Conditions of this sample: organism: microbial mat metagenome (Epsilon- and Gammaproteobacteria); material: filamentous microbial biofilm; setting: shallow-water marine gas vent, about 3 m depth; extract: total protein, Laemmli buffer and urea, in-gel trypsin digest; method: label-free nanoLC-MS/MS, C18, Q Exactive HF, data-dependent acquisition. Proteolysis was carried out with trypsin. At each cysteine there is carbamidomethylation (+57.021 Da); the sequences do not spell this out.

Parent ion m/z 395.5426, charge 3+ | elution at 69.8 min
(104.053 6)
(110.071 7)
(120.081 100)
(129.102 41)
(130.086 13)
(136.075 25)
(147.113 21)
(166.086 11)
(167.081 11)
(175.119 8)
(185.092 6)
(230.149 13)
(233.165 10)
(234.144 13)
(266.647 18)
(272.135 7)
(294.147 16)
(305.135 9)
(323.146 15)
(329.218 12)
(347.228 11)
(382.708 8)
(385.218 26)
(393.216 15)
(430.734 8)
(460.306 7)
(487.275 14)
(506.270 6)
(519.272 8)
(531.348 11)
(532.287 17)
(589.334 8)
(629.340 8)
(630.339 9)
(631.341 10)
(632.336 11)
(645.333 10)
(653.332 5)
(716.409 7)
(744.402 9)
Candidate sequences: {"FLRDP[Oxidation]FVM[Oxidation]K": "fair"}
Measured neutral mass: 1183.606 Da
Interpreted peaks: 147.113: y1; 294.147: y2; 393.216: y3; 653.332: y5; 519.272: y8 2+; 532.287: b4; 266.647: b4 2+; 645.333: b5; 129.102: y1-H2O; 130.086: y1-NH3; 230.149: y2-CH4SO; 329.218: y3-CH4SO; 589.334: y5-CH4SO; 487.275: y8-CH4SO 2+; 233.165: a2; 272.135: int(RD); 385.218: int(LRD); 104.053: imm M; 120.081: imm F